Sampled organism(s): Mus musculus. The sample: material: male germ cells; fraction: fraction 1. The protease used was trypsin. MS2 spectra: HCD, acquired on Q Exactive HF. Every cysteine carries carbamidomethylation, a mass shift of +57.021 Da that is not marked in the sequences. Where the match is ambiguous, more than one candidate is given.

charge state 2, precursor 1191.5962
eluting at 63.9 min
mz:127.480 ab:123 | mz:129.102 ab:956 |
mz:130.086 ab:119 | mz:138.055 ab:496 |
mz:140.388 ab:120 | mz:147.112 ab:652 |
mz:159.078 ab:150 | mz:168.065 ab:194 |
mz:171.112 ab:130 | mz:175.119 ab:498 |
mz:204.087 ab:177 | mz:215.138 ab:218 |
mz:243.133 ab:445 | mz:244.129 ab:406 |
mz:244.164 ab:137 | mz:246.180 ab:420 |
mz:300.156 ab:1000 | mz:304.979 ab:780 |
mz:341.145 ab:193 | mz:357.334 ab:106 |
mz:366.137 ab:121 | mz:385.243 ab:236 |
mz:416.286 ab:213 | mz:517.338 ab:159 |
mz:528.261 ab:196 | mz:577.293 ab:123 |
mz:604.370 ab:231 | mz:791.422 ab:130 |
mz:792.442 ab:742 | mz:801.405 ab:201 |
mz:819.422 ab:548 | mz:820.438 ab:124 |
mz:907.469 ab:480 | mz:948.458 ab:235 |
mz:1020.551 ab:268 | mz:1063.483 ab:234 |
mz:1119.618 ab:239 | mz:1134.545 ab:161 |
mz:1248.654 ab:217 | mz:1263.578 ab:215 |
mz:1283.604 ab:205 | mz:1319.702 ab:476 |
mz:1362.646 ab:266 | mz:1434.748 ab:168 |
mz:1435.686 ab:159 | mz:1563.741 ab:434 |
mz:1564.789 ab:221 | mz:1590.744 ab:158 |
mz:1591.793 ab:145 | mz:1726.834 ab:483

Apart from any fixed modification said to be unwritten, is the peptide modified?
No, nothing to report.

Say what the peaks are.
300.16  b3
129.10  y1-H2O
792.44  y8
147.11  y1
819.42  b7
1726.83  y16
907.47  y9
1319.70  y13
243.13  b2
246.18  y2
244.13  int(DK)
1020.55  y10
1362.65  b12
1119.62  y11
948.46  b8
1063.48  b9
604.37  y6
215.14  a2
1248.65  y12
1263.58  b11
416.29  y4
801.41  b7-H2O
528.26  b5
1434.75  y14
1134.55  b10
517.34  y5
1590.74  b14
159.08  int(TG)
171.11  int(GI)
791.42  a7
130.09  y1-NH3

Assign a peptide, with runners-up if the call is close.
LEGIDKYEDAEVLDSTSTGIVK
Posterior probability: 99%

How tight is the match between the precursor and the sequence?
Computed m/z 1191.5998, giving -3.0 ppm error.

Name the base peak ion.
At m/z 300.156: b3, corresponding to the first 3 residues (LEG), charge 1+.

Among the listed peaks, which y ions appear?
y1, y2, y4, y5, y6, y8, y9, y10, y11, y12, y13, y14 and y16.